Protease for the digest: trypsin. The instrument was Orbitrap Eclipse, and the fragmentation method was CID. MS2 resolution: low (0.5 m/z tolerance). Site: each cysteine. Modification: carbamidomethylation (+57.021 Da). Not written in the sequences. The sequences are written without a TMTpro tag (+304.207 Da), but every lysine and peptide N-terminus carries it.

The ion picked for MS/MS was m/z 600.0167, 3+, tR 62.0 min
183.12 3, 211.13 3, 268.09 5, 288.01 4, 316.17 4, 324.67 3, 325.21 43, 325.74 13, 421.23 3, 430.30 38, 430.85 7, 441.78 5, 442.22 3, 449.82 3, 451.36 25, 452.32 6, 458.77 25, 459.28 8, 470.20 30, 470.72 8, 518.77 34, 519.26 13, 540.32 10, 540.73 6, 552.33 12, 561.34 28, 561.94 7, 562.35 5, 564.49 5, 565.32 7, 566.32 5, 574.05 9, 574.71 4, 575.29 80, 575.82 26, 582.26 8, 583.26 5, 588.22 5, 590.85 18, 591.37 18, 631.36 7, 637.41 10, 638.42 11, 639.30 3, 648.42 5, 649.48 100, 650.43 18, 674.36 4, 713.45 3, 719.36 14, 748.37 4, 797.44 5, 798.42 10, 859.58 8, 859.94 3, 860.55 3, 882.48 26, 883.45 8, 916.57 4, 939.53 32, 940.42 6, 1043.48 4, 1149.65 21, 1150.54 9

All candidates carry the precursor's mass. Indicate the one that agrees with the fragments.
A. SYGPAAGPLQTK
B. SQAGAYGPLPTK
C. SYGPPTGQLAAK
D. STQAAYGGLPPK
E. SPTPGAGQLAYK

B
Compare the matched b and y ions: 2 for A, 16 for B, 1 for C, 2 for D and 3 for E.

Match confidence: 0.99
Labelled peaks: 451.36 y1, 552.33 y2, 649.48 y3, 325.21 y3 2+, 859.58 y5, 430.30 y5 2+, 916.57 y6, 458.77 y6 2+, 540.32 y7 2+, 591.37 b3, 648.42 b4, 719.36 b5, 882.48 b6, 441.78 b6 2+, 939.53 b7, 470.20 b7 2+, 518.77 b8 2+, 1149.65 b9, 575.29 b9 2+, 674.36 b11 2+, 449.82 y6-H2O 2+, 452.32 y1 isotope, 650.43 y3 isotope, 883.45 b6 isotope, 940.42 b7 isotope, 1150.54 b9 isotope